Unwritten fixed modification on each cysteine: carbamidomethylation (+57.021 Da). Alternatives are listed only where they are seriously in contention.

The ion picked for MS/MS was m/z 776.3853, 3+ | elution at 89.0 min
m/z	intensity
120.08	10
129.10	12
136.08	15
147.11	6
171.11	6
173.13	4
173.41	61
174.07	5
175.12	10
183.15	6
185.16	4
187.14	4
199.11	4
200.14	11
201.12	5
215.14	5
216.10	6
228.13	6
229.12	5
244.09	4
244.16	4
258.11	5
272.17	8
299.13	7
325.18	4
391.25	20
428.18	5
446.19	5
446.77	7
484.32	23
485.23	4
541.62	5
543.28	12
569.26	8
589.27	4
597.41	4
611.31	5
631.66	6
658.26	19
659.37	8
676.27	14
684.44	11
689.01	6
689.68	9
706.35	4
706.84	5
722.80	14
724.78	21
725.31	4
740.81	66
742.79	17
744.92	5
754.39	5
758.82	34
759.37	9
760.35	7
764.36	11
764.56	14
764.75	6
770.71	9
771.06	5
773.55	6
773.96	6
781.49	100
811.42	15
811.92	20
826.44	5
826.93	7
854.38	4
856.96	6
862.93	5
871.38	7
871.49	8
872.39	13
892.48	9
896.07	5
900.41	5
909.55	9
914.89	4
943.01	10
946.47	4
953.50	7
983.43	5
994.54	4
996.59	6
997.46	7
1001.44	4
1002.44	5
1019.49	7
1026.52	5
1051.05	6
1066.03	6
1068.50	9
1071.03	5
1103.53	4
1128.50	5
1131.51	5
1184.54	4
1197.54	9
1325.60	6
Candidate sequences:
1. SGTAETEPVEQDSSQPSLPLVR, probability 99%
Modifications: none
Formula: C97H159N27O39
Precursor error: +2.2 ppm
Explained intensity: 28%
Bonds covered: 11 of 21
Protein match: TP53-binding protein 1 (TP53BP1, Q12888)
Precursor neutral mass: 2326.134 Da
Order not shown by the fragments: S1-E5, T6-E7, P8-V9, Q11-S13, P19-V21
Fragment ions: y1 at 175.12; b4-H2O at 299.13; y7++ at 391.25; b5-H2O at 428.18; b5 at 446.19; y4 at 484.32; y5 at 597.41; b7-H2O at 658.26; b7 at 676.27; y6 at 684.44; precursor-NH3+++ at 770.71; y7 at 781.49; y15++ at 826.44; b9-H2O at 854.38; b9 at 872.39; y8 at 909.55; b10-H2O at 983.43; y9 at 996.59; b10 at 1001.44

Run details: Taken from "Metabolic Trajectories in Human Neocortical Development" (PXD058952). The specimen is from Homo sapiens. Proteolysis: trypsin. Run on Orbitrap Fusion, fragmented with HCD.